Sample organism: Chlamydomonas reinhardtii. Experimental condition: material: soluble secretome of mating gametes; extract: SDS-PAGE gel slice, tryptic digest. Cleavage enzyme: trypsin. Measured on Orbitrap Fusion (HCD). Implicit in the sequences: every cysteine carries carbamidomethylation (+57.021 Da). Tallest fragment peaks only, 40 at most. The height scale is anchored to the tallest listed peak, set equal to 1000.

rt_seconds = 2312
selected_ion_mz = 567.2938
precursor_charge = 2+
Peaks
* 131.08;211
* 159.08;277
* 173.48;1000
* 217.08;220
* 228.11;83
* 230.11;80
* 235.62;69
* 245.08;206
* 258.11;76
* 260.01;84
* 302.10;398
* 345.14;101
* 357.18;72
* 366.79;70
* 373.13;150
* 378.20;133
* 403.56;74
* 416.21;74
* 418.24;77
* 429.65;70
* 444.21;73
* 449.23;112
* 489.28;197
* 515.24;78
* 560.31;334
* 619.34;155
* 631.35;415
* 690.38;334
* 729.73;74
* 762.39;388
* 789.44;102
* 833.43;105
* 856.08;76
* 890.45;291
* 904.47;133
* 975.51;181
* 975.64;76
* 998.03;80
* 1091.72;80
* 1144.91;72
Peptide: SAADVAAVASSGK (secure)
Mods: none; Formula: C46H80N14O19; Precursor mass error: +0.6 ppm; Backbone bonds with an ion: 7 of 12; Source protein: Thioredoxin domain-containing protein (CHLRE_04g232602v5, A0A2K3DV02); Position in protein: 8-20; Measured neutral mass: 1132.573 Da; Order taken from the database: S1-A2, A7-V8, S10-K13
Ions assigned:
m/z 131.08: a2
m/z 159.08: b2
m/z 230.11: b3
m/z 258.11: internal AAD
m/z 345.14: b4
m/z 357.18: internal AADV
m/z 378.20: y4
m/z 416.21: a5
m/z 444.21: b5
m/z 449.23: y5
m/z 515.24: b6
m/z 619.34: y7
m/z 690.38: y8
m/z 789.44: y9
m/z 904.47: y10
m/z 975.51: y11